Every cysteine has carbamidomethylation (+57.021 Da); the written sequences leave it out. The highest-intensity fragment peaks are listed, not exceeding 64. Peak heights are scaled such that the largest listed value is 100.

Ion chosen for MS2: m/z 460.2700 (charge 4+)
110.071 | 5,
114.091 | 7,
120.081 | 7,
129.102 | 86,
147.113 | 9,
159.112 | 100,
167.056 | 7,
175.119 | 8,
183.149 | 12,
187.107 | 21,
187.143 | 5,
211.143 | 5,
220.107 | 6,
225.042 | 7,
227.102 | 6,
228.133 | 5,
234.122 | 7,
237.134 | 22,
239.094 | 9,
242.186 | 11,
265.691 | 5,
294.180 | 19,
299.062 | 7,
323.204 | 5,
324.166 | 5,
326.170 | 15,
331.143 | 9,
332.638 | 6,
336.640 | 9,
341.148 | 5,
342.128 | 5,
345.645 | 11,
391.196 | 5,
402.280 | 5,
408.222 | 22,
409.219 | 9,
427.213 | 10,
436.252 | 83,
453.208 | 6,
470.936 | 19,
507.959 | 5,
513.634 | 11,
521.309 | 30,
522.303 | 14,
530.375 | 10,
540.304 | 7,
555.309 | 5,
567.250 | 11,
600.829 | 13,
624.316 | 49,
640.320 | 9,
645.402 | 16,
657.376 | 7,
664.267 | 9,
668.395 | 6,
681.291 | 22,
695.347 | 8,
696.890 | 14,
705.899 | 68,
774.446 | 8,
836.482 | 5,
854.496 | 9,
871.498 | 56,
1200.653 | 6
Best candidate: SVIKPLDTIPEDKKVR 0.90
Elemental formula: C82H144N22O25
Matched intensity: 54%
Bonds covered: 13 of 15
Protein match: Cyclin-dependent kinase 14 (CDK14, O94921)
Location: 57-72
Taxon: Homo sapiens
Observed mass: 1837.051 Da
Order not shown by the fragments: S1-V2, D7-T8
Peaks accounted for:
159.112 → a2
436.252 → y7++
705.899 → y12++
871.498 → y7
187.107 → b2
470.936 → y12+++
645.402 → y5
326.170 → internal PLD
696.890 → y12-H2O++
522.303 → b14+++
600.829 → y10++
183.149 → internal PL-CO
242.186 → internal IK
513.634 → y13+++
530.375 → y4
854.496 → b8
774.446 → y6
175.119 → y1
540.304 → internal PLDTI
657.376 → y11++
227.102 → internal PE
1200.653 → y10
265.691 → y4++
342.128 → internal PED
836.482 → b8-H2O
402.280 → y3
323.204 → y5++
211.143 → internal PL

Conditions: The sample analysed here came from Homo sapiens. Tandem mass spectra were obtained by HCD.